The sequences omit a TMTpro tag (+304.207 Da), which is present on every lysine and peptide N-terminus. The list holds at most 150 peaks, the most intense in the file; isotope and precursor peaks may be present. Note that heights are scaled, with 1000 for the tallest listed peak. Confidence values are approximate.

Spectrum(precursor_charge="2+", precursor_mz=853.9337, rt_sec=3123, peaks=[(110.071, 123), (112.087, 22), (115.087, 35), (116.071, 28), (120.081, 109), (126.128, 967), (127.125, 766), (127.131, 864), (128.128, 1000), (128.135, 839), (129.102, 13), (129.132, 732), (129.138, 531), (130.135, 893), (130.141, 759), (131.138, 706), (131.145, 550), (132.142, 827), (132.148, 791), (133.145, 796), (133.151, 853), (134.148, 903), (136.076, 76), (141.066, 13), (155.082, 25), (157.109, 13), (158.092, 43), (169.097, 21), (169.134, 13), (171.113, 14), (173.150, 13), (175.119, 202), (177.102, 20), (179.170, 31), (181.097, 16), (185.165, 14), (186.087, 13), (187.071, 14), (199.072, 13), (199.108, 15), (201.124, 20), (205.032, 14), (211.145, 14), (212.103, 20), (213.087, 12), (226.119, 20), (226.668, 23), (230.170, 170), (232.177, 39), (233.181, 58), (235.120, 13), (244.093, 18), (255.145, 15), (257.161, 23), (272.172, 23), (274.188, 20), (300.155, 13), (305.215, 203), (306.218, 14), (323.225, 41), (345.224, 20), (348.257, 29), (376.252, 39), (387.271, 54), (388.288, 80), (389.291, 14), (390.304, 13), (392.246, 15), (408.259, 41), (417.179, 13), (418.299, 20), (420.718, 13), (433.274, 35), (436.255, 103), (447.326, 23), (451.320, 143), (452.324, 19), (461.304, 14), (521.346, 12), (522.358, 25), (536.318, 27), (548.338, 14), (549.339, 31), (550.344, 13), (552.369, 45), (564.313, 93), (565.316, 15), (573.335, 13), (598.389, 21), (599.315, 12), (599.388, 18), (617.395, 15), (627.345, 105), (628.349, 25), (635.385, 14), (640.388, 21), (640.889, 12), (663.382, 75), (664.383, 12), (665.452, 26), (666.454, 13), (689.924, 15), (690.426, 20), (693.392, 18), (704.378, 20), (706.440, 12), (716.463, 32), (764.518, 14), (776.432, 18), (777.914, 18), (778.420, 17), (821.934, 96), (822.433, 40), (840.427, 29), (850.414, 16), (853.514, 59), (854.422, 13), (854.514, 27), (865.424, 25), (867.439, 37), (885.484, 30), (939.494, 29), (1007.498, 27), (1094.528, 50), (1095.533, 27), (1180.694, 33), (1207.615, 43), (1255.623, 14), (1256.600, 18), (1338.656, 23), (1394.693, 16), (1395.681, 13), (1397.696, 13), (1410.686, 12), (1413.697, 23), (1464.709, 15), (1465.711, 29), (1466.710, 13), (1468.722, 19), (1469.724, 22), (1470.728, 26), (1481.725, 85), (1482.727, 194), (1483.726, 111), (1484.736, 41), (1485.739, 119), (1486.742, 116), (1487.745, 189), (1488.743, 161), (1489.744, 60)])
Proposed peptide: MISGM[Oxidation]YMGELVR [near certain]
PTMs: oxidation on M5
Molecular formula: C67[13C]7H124N16[15N]2O21S3
Calculated mass: 1705.8526 Da
Error: +0.1 ppm
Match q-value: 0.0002
From protein: Hexokinase-2 (HK2, P52789)
Residues: 296-307
Stretches of unproven order: S3-G4, G8-E9
Matched peaks: 128.128 = reporter ion, 126.128 = reporter ion, 134.148 = reporter ion, 130.135 = reporter ion, 127.131 = reporter ion, 133.151 = reporter ion, 128.135 = reporter ion, 132.142 = reporter ion, 133.145 = reporter ion, 132.148 = reporter ion, 127.125 = reporter ion, 130.141 = reporter ion, 129.132 = reporter ion, 131.138 = reporter ion, 131.145 = reporter ion, 129.138 = reporter ion, 305.215 = cleaved tag, 175.119 = y1, 436.255 = b1, 821.934 = parent-CH4SO^2, 136.076 = immonium Y, 387.271 = y3, 1094.528 = y10-CH4SO, 158.092 = y1-NH3, 1207.615 = y11-CH4SO, 408.259 = a1, 822.433 = parent-CH4SO^2 iso1, 867.439 = y7, 549.339 = b2, 939.494 = b6-CH4SO, 840.427 = b5, 1007.498 = y9-CH4SO, 1095.533 = y10-CH4SO iso1, 257.161 = y2-NH3, 112.087 = immonium R-NH3, 704.378 = y6, 274.188 = y2, 693.392 = b4, 1256.600 = b9-CH4SO, 776.432 = b5-CH4SO, 850.414 = y7-NH3, 306.218 = cleaved tag iso1, 157.109 = y1-H2O, 550.344 = b2 iso1, 573.335 = y5, 521.346 = a2

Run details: The sample is from Homo sapiens. Recorded for this sample: strain: LNCaP; material: nuclear lysate. Cleavage enzyme: trypsin. Tandem mass spectra were obtained on Orbitrap Exploris 480 by means of HCD fragmentation.